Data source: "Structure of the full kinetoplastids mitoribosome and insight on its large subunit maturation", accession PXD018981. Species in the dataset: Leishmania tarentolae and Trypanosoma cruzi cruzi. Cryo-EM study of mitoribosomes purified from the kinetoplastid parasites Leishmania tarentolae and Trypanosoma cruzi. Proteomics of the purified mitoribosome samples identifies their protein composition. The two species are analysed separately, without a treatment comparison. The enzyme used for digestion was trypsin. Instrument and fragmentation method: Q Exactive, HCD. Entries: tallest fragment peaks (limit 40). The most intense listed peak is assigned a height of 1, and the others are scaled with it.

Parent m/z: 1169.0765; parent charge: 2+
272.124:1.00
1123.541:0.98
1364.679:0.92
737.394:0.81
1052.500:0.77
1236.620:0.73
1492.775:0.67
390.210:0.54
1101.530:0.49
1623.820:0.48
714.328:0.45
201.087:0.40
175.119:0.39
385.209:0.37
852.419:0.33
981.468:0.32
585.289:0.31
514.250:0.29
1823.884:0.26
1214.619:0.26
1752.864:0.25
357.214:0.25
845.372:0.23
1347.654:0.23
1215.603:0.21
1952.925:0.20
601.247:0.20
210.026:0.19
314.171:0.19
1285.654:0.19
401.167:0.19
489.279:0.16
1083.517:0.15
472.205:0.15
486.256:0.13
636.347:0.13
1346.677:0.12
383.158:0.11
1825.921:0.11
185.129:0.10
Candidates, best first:
1. AEAIEAEMKQLAAEDTFVSQR (99%)
Modifications: none | Elemental formula: C99H161N27O36S | Calculated mass: 2336.1318 Da | Precursor error: +2.8 ppm | Share of listed intensity explained: 92% | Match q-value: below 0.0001 | Source protein: Uncharacterized protein (LtaPh_0503500, A0A640K7X8) | Species: Leishmania tarentolae
Annotated peaks:
  175.119 y1+
  185.129 internal AI
  201.087 b2+
  272.124 b3+
  314.171 internal EAI
  357.214 a4+
  385.209 b4+
  390.210 y3+
  486.256 a5+
  489.279 y4+
  514.250 b5+
  585.289 b6+
  636.347 y5+
  714.328 b7+
  737.394 y6+
  845.372 b8+
  852.419 y7+
  981.468 y8+
  1052.500 y9+
  1083.517 b10-H2O+
  1101.530 b10+
  1123.541 y10+
  1214.619 b11+
  1236.620 y11+
  1285.654 b12+
  1346.677 y12-H2O+
  1347.654 y12-NH3+
  1364.679 y12+
  1492.775 y13+
  1623.820 y14+
  1752.864 y15+
  1823.884 y16+
  1952.925 y17+